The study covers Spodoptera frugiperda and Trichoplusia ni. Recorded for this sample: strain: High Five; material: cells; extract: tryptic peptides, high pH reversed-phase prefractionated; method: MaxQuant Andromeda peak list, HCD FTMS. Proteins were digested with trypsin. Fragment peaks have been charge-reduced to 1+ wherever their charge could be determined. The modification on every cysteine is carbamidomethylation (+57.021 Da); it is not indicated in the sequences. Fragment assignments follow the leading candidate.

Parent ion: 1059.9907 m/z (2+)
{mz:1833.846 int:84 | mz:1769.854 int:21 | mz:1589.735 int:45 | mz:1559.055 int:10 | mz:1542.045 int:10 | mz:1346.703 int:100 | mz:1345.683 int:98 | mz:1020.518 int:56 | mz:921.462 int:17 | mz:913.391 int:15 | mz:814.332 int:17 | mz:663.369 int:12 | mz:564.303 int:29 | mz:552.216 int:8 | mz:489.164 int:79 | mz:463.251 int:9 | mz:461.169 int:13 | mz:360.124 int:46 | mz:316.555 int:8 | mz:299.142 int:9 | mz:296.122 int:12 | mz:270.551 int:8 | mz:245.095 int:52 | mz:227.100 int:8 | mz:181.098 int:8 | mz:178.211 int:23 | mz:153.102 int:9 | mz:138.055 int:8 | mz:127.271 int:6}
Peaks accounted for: y4 = 463.251 | y5 = 564.303 | y6 = 663.369 | y8 = 921.462 | y9 = 1020.518 | y12 = 1345.683 | y14 = 1589.735 | y16 = 1833.846 | y16-64 = 1769.854 | int(PM(ox)) = 245.095 | int(PM(ox)D) = 360.124 | int(PM(ox)DE) = 489.164
Best candidate: ADVPM(ox)DEPEVVEEVTSTQK
Certainty: highly likely
PTMs: oxidation on M5 | Formula: C88H143N21O37S | Precursor mass error: -0.3 ppm | Share of listed intensity explained: 67% | Bonds covered: 8 of 18 | Protein match: RNA-binding protein 25 (LOC113492755, A0A7E5VD80) | Protein's organism: Trichoplusia ni | Measured neutral mass: 2117.967 Da